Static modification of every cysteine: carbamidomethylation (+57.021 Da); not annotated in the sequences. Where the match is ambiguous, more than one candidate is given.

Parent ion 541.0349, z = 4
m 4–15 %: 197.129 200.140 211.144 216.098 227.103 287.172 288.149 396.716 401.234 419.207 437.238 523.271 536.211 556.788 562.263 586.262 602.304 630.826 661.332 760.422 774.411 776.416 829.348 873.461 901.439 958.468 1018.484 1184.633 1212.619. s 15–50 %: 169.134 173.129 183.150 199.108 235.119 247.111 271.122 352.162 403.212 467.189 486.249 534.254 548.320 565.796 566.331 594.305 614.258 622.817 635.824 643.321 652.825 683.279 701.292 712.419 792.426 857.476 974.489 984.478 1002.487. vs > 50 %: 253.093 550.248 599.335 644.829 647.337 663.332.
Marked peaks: 247.111 (y2) | 287.172 (b3) | 403.212 (y3) | 534.254 (y4) | 602.304 (b11++) | 647.337 (y5) | 652.825 (b12++) | 760.422 (y6) | 857.476 (y7)
Best match: SAKPVSQM(ox)RMATPLLMRPM [35%]; alternatively SAKPVSQMRMATPLLM(ox)RPM [25%]; alternatively SAKPVSQMRM(ox)ATPLLMRPM [25%]; alternatively anything else [15%]
Localization is not certain.
Protein: H-2 class II histocompatibility antigen gamma chain (Cd74, P04441)
Protein positions: 83-101
Organism: Mus musculus
Neutral mass: 2160.110 Da

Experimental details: MHC-II (I-Ab) complexes were immunoprecipitated with Y-3P antibody, acid-eluted and cleaned by SCX and C18 solid-phase extraction. Bacterial pellets were lysed in SDC and digested with Lys-C/trypsin. Nano-LC C18 reversed phase with positive-mode HCD DDA on a Q Exactive. There was no protease digestion in this experiment. Recorded on Q Exactive.